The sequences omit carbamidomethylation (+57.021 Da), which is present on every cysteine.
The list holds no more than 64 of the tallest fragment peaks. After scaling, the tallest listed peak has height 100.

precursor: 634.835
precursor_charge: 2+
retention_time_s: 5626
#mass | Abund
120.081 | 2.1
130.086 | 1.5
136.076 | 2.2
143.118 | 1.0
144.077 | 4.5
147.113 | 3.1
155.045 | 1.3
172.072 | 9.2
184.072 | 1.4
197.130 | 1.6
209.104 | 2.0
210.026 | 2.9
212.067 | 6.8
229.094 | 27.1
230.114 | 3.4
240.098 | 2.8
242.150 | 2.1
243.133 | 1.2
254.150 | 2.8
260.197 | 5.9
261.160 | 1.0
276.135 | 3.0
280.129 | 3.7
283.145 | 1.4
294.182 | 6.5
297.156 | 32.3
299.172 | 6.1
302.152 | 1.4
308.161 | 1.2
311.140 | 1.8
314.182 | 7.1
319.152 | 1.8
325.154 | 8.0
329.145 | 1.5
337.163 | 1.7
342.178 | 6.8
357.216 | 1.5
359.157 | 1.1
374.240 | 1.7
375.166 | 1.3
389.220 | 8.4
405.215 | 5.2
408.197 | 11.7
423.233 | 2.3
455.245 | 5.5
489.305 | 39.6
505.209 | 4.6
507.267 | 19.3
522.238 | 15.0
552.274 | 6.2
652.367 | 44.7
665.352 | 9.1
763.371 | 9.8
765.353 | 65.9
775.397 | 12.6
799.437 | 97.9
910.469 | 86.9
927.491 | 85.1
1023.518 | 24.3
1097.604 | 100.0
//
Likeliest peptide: (+43.01)-QGIQFYTQLK (85%)
Mods: carbamylation on the N-terminus; Theoretical neutral mass: 1267.6561 Da; Intensity explained: 69%; Bond coverage: 8 of 9; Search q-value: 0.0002; Source protein: Methylmalonate-semialdehyde/malonate-semialdehyde dehydrogenase [acylating], mitochondrial (ALDH6A1, Q02252); Protein positions: 501-510; Protein's organism: Homo sapiens; Neutral mass: 1267.655 Da
Peak assignments:
m/z 1097.604: y9
m/z 799.437: y6
m/z 910.469: y7-NH3
m/z 927.491: y7
m/z 652.367: y5
m/z 489.305: y4
m/z 229.094: b2
m/z 172.072: b1
m/z 389.220: int(IQF)
m/z 325.154: b3-NH3
m/z 314.182: a3
m/z 212.067: b2-NH3
m/z 342.178: b3
m/z 299.172: int(GIQ)
m/z 260.197: y2
m/z 455.245: y7-H2O^2+
m/z 144.077: a1
m/z 230.114: int(TQ)
m/z 147.113: y1
m/z 276.135: int(QF)
m/z 136.076: immonium Y
m/z 120.081: immonium F
m/z 242.150: int(IQ)
m/z 311.140: int(FY)
m/z 130.086: y1-NH3
m/z 283.145: int(FY-CO)

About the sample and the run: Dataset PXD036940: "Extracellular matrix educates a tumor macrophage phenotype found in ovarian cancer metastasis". The sample was obtained from Homo sapiens. Conditions of this sample: clinical group: ovarian cancer metastasis; extract: ECM enrichment, urea solubilization, trypsin digest. Proteolytic enzyme: trypsin. Spectra were acquired on Q Exactive.